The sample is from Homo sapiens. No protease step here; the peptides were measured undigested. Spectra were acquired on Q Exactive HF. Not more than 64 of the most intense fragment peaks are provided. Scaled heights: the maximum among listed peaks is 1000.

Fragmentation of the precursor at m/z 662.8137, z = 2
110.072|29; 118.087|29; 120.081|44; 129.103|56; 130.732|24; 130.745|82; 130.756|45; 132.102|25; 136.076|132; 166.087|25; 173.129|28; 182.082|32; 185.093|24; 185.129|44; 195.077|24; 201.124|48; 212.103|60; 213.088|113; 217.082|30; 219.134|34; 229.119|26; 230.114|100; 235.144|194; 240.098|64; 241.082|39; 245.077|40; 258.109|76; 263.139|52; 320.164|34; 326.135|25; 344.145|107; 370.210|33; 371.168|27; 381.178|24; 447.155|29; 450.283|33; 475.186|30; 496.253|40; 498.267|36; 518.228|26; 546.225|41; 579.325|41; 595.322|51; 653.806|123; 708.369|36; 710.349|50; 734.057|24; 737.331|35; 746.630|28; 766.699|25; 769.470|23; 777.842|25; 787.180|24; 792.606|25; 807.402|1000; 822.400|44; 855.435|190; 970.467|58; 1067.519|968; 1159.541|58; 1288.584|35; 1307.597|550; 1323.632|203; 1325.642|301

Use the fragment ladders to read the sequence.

The precursor ion at m/z 662.8137 carries charge 2+, so its neutral mass is 1323.613 Da.

Take water plus a proton (19.018) as the start and read the y series from the C-terminus:
y1 166.087: +147.069 = F
y3 450.283: +284.196 = a gap that may be K + R (this step gives no order)
y4 579.325: +129.042 = E
y5 708.369: +129.044 = E
y6 855.435: +147.066 = F
y7 970.467: +115.032 = D
y8 1067.519: +97.052 = P
Beyond the last y ion, up to the whole peptide (MH+): 257.10 = a gap that may be A + W, or E + Q (this step gives no order)

Take a proton (1.007) as the start and read the b series from the N-terminus:
b2 258.109: +257.102 = a gap that may be A + W, or E + Q (this step gives no order)
b ion 1159.541: +901.432 = a gap (residues unknown)
MH+ less water exceeds the last b ion by 147.07, corresponding to F

These singly charged ions give only part of the sequence: <257.102>PDFEE<284.196>F.

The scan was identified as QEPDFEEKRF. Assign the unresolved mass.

257.102 Da is QE, whose residues add up to 257.101.
284.196 Da is KR, whose residues add up to 284.196.
Its calculated mass is 1323.610 Da, and the precursor gives 1323.613.

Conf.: confident, 99%
Marked peaks:
y8	1067.519
y6	855.435
parent-H2O++	653.806
a2	230.114
b2	258.109
b2-H2O	240.098
y7	970.467
b9	1159.541
imm. F	120.081
y4	579.325
b2-NH3	241.082
y5	708.369
y3	450.283
y1	166.087